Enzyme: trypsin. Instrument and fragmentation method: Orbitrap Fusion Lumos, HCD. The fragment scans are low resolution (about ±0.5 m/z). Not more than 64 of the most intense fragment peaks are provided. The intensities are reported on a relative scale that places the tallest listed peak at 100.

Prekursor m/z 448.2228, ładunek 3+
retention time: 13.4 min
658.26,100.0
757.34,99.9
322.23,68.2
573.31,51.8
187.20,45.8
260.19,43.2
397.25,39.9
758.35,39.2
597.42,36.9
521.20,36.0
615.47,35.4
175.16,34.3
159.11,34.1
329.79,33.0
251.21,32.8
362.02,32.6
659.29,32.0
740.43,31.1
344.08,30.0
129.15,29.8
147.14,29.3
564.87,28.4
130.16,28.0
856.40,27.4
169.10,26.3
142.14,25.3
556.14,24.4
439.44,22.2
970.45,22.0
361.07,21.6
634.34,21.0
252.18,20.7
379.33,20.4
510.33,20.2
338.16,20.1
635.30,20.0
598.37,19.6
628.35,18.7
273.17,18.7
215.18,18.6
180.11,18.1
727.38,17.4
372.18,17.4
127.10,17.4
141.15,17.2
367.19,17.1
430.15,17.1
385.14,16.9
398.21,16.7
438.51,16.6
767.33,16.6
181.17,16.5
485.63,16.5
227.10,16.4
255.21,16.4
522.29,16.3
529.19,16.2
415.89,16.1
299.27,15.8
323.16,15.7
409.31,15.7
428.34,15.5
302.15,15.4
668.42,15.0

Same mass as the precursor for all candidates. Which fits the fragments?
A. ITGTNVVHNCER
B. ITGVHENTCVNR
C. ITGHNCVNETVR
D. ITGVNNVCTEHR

Option A, ITGTNVVHNCER.

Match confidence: 99%
Peaks accounted for: 658.26 y5, 757.34 y6, 187.20 a2, 758.35 y6 isotope, 521.20 y4, 615.47 y11^2, 175.16 y1, 329.79 y5^2, 659.29 y5 isotope, 564.87 y10^2, 856.40 y7, 970.45 y8, 379.33 y6^2, 215.18 b2, 485.63 y8^2, 522.29 y4 isotope